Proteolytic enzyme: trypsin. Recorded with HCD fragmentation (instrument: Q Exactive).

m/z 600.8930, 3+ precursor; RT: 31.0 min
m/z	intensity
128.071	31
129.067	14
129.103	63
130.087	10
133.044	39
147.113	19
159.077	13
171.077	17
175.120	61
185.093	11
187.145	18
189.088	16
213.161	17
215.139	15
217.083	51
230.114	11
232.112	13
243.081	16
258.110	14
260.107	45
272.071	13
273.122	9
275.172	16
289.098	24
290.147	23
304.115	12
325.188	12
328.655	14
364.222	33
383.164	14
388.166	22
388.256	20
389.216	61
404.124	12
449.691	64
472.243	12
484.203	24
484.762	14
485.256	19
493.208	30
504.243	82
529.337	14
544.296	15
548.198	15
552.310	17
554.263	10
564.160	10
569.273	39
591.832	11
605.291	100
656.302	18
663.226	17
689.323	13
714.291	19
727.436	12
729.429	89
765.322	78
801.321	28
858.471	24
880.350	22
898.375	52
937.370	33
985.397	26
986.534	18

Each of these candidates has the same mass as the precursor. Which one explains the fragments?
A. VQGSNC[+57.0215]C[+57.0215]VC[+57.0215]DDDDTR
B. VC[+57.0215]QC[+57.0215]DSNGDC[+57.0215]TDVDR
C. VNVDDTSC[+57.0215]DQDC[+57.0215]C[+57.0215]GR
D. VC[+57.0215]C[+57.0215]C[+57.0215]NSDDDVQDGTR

Answer: B
Matched b and y ions by option: 1 for A, 13 for B, 1 for C and 2 for D.

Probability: 99%
Marked peaks: 605.291 is y5; 504.243 is y4; 765.322 is y6; 175.120 is y1; 389.216 is y3; 260.107 is b2; 133.044 is imm(C(cam)); 937.370 is y8; 290.147 is y2; 880.350 is y7; 388.166 is b3; 663.226 is b5; 548.198 is b4; 383.164 is y6 2+; 232.112 is a2; 404.124 is internal QC[+57.0215]D; 564.160 is internal C[+57.0215]QC[+57.0215]D; 273.122 is y2-NH3